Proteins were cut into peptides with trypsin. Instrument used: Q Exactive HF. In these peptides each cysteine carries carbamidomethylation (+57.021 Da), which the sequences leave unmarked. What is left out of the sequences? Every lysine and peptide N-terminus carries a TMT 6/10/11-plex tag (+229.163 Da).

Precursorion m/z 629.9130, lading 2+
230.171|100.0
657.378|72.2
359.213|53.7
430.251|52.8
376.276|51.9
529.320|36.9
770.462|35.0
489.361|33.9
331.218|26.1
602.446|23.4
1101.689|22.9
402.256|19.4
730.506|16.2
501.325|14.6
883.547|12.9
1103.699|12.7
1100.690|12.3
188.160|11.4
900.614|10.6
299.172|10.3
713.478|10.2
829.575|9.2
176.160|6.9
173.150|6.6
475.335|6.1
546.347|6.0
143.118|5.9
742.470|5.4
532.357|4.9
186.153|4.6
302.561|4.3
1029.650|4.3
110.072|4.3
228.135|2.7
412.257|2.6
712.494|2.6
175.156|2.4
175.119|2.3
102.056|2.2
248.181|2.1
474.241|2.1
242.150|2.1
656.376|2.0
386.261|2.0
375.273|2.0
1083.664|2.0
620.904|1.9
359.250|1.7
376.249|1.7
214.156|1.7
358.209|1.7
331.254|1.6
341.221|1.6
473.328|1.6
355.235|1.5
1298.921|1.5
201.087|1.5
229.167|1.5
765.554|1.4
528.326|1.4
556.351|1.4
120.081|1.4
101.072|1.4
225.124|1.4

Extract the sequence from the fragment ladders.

The precursor m/z of 629.9130 at charge 2+ translates to a neutral mass of 1257.811 Da.

Reading from the C-terminal end, the y series starts at water plus a proton (19.018):
y1 376.276: +357.258 = K(+229.16)
y2 489.361: +113.085 = L/I
y3 602.446: +113.085 = L/I
y4 730.506: +128.060 = Q
y5 829.575: +99.069 = V
y6 900.614: +71.039 = A
How far from the last y ion to MH+? 358.20 = E with the terminal +229.16

In the b series, reading runs from the N-terminus and begins at a proton (1.007):
b1 359.213: +358.206 = E with the terminal +229.16
b2 430.251: +71.038 = A
b3 529.320: +99.069 = V
b4 657.378: +128.058 = Q
b5 770.462: +113.084 = L/I
b6 883.547: +113.085 = L/I
Last b -> MH+ - H2O (whole peptide): 357.26 = K(+229.16)

Spectrum assigned to EAVQLLK (calc. 1257.806 Da). The masses do not tell L from I, so that choice is not read from the ladders.

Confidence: high
Fragment assignments: 376.276: y1; 489.361: y2; 602.446: y3; 730.506: y4; 829.575: y5; 900.614: y6; 359.213: b1; 430.251: b2; 529.320: b3; 657.378: b4; 770.462: b5; 883.547: b6; 359.250: y1-17; 712.494: y4-18; 713.478: y4-17; 331.218: a1; 402.256: a2; 501.325: a3; 742.470: a5; 620.904: precursor-18^2+; 214.156: internal QL-28; 228.135: internal VQ; 242.150: internal QL; 299.172: internal AVQ; 341.221: internal VQL; 355.235: internal QLL; 412.257: internal AVQL; 101.072: imm(Q); 102.056: imm(E); 230.171: intact tag